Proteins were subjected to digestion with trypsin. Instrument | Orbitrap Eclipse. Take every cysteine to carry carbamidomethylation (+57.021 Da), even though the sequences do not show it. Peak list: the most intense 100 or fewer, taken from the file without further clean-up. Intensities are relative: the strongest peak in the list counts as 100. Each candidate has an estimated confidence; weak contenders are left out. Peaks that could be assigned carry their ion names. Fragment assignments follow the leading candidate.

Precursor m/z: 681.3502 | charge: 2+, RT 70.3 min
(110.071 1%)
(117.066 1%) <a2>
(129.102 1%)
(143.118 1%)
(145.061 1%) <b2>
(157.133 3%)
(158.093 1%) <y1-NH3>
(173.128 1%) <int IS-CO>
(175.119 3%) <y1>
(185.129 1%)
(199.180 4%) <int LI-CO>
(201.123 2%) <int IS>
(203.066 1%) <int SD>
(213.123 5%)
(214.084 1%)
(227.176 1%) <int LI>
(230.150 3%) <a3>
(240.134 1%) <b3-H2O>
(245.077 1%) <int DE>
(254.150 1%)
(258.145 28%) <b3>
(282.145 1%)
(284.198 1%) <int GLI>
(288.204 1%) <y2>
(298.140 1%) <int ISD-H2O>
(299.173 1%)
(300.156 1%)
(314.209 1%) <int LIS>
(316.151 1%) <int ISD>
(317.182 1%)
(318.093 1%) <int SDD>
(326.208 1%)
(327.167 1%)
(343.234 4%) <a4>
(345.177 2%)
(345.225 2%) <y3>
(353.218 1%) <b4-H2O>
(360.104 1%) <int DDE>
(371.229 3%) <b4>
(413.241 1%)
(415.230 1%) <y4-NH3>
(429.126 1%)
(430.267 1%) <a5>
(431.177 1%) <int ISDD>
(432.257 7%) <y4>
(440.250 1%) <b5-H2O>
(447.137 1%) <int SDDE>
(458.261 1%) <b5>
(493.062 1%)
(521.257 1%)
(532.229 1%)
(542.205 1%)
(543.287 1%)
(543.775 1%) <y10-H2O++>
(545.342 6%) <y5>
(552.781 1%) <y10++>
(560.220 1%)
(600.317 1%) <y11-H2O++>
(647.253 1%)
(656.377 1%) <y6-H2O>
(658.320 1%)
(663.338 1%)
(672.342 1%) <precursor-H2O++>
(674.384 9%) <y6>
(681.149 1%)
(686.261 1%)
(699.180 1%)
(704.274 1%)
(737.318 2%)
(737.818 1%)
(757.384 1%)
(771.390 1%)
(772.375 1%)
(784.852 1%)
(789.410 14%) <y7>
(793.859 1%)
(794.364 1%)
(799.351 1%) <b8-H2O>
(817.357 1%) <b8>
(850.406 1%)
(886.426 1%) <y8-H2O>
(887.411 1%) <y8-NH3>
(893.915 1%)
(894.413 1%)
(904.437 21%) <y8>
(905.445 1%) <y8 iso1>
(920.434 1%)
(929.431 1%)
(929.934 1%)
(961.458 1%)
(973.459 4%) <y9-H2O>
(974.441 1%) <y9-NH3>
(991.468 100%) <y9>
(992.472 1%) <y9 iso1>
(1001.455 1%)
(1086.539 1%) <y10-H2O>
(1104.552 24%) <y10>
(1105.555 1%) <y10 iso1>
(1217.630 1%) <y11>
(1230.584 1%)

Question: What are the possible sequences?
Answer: SGLISDDEISGLR [99%]

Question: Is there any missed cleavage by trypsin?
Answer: It has none.

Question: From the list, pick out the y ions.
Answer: y1, y2, y3, y4, y5, y6, y7, y8, y9, y10 and y11.

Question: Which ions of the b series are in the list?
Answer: b2, b3, b4, b5 and b8.